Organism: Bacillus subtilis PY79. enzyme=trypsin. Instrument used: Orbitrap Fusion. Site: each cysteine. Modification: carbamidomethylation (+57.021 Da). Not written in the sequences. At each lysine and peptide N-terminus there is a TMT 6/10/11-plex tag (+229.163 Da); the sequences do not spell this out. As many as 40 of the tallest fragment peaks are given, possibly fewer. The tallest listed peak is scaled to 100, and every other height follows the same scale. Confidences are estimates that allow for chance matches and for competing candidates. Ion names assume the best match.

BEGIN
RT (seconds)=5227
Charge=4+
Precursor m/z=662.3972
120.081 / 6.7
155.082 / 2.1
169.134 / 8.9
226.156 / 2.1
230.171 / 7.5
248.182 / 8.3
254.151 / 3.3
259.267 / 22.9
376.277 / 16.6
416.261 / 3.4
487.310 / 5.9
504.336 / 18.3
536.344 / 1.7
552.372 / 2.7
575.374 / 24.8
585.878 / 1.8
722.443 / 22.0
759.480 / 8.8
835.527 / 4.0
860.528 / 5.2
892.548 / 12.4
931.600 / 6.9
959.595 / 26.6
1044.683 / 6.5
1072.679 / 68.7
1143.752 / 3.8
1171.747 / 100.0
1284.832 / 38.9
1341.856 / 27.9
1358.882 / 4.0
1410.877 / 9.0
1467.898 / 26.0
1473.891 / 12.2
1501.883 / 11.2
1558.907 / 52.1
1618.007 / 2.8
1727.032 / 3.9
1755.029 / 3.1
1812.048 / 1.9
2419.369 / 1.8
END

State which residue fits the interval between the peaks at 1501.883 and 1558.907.
The difference is 57.024, which corresponds to glycine (G), residue mass 57.021.

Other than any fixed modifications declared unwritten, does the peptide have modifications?
No reportable modification.

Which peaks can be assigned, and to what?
{"imm F": 120.08, "internal GP": 155.08, "intact tag": 230.17, "internal GPV": 254.15, "y1": 376.28, "y2-NH3": 487.31, "y2": 504.34, "y3": 575.37, "y4": 722.44, "b3": 759.48, "y5": 835.53, "b4": 860.53, "y6": 892.55, "a5": 931.60, "b5": 959.60, "a6": 1044.68, "b6": 1072.68, "a7": 1143.75, "b7": 1171.75, "b8": 1284.83, "b9": 1341.86, "a10": 1473.89, "b10": 1501.88, "b11": 1558.91, "a13": 1727.03, "b13": 1755.03, "b14": 1812.05}

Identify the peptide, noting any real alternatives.
KGDTVIVLGCGPVGLFAQK (0.99)